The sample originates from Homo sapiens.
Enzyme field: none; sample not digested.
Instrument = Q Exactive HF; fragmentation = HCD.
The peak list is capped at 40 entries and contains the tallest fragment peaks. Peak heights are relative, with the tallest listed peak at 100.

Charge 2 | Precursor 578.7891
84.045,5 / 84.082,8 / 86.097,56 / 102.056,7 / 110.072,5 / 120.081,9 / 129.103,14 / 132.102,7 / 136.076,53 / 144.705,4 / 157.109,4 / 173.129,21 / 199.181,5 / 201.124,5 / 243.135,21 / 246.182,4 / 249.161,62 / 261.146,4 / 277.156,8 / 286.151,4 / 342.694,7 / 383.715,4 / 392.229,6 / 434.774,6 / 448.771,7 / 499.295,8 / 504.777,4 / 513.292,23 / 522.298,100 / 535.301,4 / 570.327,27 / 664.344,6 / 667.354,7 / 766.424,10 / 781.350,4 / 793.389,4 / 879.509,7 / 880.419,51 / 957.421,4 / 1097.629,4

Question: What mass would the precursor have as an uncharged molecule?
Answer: Applying (m/z − 1.00728) × 2 yields 1155.564 Da.

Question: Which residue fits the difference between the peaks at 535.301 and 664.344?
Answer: The peaks are 129.043 apart, matching glutamate (E) with residue mass 129.043.

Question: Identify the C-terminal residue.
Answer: That is valine (V).

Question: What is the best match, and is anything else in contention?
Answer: YISEENFRV - 0.99

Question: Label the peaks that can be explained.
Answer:
- 84.045: immonium E-18
- 86.097: immonium L/I
- 102.056: immonium E
- 120.081: immonium F
- 136.076: immonium Y
- 173.129: int. IS-28
- 201.124: int. IS
- 249.161: a(2)
- 277.156: b(2)
- 535.301: y(4)
- 664.344: y(5)
- 793.389: y(6)
- 880.419: y(7)

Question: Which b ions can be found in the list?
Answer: b2.

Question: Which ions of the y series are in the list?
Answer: y4, y5, y6 and y7.

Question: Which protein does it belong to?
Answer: Kinesin-like protein KIF11 (KIF11, P52732), residues 399 to 407.

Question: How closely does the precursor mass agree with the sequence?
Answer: By calculation the m/z is 578.7853, which means an error of +6.6 ppm.